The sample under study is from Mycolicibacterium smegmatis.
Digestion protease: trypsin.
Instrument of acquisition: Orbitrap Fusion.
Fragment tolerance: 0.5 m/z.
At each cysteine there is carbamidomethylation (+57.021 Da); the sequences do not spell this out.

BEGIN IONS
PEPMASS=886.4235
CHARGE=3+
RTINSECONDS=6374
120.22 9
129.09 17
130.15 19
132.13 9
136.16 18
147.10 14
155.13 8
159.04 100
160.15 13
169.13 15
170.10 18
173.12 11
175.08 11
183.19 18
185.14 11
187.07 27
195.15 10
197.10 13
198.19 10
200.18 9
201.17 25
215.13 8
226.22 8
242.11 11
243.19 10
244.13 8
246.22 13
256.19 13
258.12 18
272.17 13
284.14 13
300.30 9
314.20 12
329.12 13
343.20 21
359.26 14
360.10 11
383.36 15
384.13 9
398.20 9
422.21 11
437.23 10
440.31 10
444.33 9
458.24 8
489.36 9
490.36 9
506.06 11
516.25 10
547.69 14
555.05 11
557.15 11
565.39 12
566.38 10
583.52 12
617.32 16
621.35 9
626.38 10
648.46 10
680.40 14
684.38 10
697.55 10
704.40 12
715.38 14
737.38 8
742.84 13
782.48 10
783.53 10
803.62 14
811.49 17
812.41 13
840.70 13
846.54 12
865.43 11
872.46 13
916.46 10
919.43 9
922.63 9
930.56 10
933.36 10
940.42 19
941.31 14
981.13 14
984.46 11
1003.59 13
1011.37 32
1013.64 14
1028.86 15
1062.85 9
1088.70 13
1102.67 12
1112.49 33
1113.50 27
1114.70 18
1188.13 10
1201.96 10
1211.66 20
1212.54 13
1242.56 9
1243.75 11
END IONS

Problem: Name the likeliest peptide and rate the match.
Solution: WPVYEQSLVGTWVTAEMDMMRK
ID confidence: high

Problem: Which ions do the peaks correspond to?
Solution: [(136.16, "imm. Y"), (147.10, "y1+"), (159.04, "imm. W"), (256.19, "a2+"), (284.14, "b2+"), (383.36, "b3+"), (565.39, "y4+"), (680.40, "y5+"), (811.49, "y6+"), (872.46, "b7-H2O+"), (940.42, "y7+"), (941.31, "y7+ isotope"), (1003.59, "b8+"), (1011.37, "y8+"), (1102.67, "b9+"), (1112.49, "y9+"), (1113.50, "y9+ isotope"), (1211.66, "y10+"), (1212.54, "y10+ isotope")]

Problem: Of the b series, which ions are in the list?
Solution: b2, b3, b8 and b9.

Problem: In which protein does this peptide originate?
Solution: Glutamine amidotransferase class-I (MSMEI_4116, I7FPD2), residues 72 to 93 (not unique: other genes encoding it, 1).

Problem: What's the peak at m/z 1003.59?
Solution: m/z 1003.59 is identified as b8+, representing the first 8 residues (WPVYEQSL), charge 1+.